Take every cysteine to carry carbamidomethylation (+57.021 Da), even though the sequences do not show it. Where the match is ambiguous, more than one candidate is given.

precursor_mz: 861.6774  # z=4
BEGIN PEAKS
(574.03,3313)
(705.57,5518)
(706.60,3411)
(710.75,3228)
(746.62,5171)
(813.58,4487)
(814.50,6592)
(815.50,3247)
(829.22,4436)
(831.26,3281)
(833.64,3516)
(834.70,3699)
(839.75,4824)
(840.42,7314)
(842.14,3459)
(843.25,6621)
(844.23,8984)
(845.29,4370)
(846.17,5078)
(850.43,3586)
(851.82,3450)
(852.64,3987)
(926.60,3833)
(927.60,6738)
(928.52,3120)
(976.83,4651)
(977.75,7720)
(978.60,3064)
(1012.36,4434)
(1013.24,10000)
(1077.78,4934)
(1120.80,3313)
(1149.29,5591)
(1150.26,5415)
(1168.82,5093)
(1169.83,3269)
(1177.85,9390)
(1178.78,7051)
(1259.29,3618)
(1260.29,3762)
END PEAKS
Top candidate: AAN[Deamidated]KFPAIIYGGSEAPIAIELDHDQVMNMQAK 0.50 / AANKFPAIIYGGSEAPIAIELDHDQVMNMQAK at M+1 0.20
A deamidated peptide is hard to tell from a heavier isotope of the unmodified one.
Observed mass: 3442.680 Da
Peak annotations for the first candidate: y(22)²⁺ (1177.85) | b(9) (927.60) | b(8) (814.50) | y(21)²⁺ (1149.29) | b(15)²⁺ (746.62) | y(17)²⁺ (976.83) | y(18)²⁺ (1012.36) | y(23)²⁺ (1259.29) | b(17)²⁺ (851.82) | y(20)²⁺ (1120.80) | b(8) M+1 (815.50)

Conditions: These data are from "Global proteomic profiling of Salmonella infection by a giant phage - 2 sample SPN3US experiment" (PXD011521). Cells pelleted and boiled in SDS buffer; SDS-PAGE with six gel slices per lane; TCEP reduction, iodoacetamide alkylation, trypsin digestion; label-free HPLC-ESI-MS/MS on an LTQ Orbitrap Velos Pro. Digestion protease: trypsin. What were the spectra measured on? LTQ Orbitrap Velos. Expect fragment mass errors of up to 0.5 m/z.